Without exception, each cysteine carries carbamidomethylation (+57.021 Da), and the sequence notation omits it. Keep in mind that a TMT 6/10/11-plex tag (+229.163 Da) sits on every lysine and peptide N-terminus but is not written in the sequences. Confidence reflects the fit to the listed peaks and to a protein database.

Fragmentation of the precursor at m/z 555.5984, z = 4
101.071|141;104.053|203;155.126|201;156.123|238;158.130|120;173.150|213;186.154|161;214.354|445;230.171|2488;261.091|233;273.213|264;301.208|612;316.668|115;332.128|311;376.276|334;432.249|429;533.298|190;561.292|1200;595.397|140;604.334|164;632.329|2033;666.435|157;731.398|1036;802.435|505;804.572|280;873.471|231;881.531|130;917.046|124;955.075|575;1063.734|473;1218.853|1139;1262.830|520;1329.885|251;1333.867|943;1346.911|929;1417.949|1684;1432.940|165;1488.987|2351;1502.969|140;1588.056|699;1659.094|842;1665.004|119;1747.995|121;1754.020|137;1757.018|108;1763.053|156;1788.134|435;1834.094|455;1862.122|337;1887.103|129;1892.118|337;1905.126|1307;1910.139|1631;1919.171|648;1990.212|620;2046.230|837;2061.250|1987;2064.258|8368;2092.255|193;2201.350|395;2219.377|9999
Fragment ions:
- 376.28: y(1) +K
- 804.57: y(3) +AK
- 1218.85: y(5) +GK
- 1346.91: y(6) +Q
- 1417.95: y(7) +A
- 1488.99: y(8) +A
- 1588.06: y(9) +V
- 1659.09: y(10) +A
- 1788.13: y(11) +E
- 1919.17: y(12) +M
- 301.21: b(1) +A
- 432.25: b(2) +M
- 561.29: b(3) +E
- 632.33: b(4) +A
- 731.40: b(5) +V
- 802.44: b(6) +A
- 873.47: b(7) +A
- 1329.89: y(6)-NH3
- 273.21: a(1)
- 533.30: a(3)
- 604.33: a(4)
- 2219.38: precursor
- 332.13: internal-MEA
- 101.07: Q immonium
- 104.05: M immonium
- 230.17: intact tag
Likeliest peptide: AMEAVAAQGKAKK (prob. 0.99)
Modifications: only the fixed ones; Chemical formula: C87[13C]16H179N21[15N]4O25S; Theoretical neutral mass: 2218.3643 Da; Precursor mass error: +0.1 ppm; Intensity explained: 57%; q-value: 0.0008; Source protein: Phosphoglycerate mutase 1 (PGAM1, P18669); Position in protein: 242-254; Species: Homo sapiens; Measured neutral mass: 2218.364 Da; Order taken from the database: G9-K10, A11-K12

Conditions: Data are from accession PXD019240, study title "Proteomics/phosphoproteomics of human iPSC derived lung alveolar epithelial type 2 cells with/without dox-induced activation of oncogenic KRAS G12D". Species: Homo sapiens. Sample details: strain: iPSC line with NKX2-1 GFP and SFTPC tdTomato reporters; material: iPSC-derived alveolar epithelial type 2 cells; genotype: doxycycline-inducible KRAS G12D in AAVS1; extract: whole proteome; tmt mix: doxycycline vs vehicle. Digested with trypsin. Spectra were acquired on Q Exactive HF-X. These are deconvoluted peaks, so an ion of higher charge, the precursor included, can appear at its 1+ m/z.